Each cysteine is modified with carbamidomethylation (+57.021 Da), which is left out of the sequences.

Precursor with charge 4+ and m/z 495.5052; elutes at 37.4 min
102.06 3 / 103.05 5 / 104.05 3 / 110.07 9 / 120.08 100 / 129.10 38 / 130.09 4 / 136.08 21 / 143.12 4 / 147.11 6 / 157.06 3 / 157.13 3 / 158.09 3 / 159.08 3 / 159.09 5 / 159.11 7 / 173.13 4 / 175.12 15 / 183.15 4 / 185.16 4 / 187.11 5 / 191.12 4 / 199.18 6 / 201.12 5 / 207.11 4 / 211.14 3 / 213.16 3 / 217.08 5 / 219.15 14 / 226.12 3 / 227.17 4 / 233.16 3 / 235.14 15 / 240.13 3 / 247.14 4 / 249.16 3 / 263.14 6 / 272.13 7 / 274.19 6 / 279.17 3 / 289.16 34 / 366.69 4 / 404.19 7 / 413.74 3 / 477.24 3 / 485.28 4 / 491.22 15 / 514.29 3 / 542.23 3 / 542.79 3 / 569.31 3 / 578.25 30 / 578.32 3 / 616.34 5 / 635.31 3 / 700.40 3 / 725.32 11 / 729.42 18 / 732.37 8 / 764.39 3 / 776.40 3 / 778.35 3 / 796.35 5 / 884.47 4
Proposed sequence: FVGHTKDVLSVAFSSDNR
Conf.: 99%
Modifications: none
Chemical formula: C87H135N25O28
Calculated mass: 1977.9908 Da
Error: +0.4 ppm
Bond coverage: 9 of 17
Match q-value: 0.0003
From protein: Small ribosomal subunit protein RACK1 (RACK1, P63244)
Precursor neutral mass: 1977.992 Da
Annotated peaks:
102.06 3 ? / 103.05 5 ? / 104.05 3 ? / 110.07 9 immonium H / 120.08 100 immonium F / 129.10 38 ? / 130.09 4 ? / 136.08 21 ? / 143.12 4 ? / 147.11 6 ? / 157.06 3 ? / 157.13 3 ? / 158.09 3 y1-NH3 / 159.08 3 ? / 159.09 5 ? / 159.11 7 internal SV-CO / 173.13 4 internal LS-CO / 175.12 15 y1 / 183.15 4 ? / 185.16 4 internal VL-CO / 187.11 5 internal SV / 191.12 4 ? / 199.18 6 ? / 201.12 5 internal LS / 207.11 4 ? / 211.14 3 ? / 213.16 3 internal VL / 217.08 5 ? / 219.15 14 a2 / 226.12 3 ? / 227.17 4 ? / 233.16 3 ? / 235.14 15 ? / 240.13 3 ? / 247.14 4 b2 / 249.16 3 ? / 263.14 6 ? / 272.13 7 y2-NH3 / 274.19 6 ? / 279.17 3 ? / 289.16 34 y2 / 366.69 4 ? / 404.19 7 y3 / 413.74 3 ? / 477.24 3 ? / 485.28 4 ? / 491.22 15 y4 / 514.29 3 ? / 542.23 3 ? / 542.79 3 b10^2+ / 569.31 3 ? / 578.25 30 y5 / 578.32 3 ? / 616.34 5 ? / 635.31 3 ? / 700.40 3 ? / 725.32 11 y6 / 729.42 18 ? / 732.37 8 ? / 764.39 3 ? / 776.40 3 ? / 778.35 3 y7-H2O / 796.35 5 y7 / 884.47 4 ?

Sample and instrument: Source species: Homo sapiens. The proteins underwent trypsin digestion. Data were collected with HCD fragmentation on Orbitrap Exploris 240.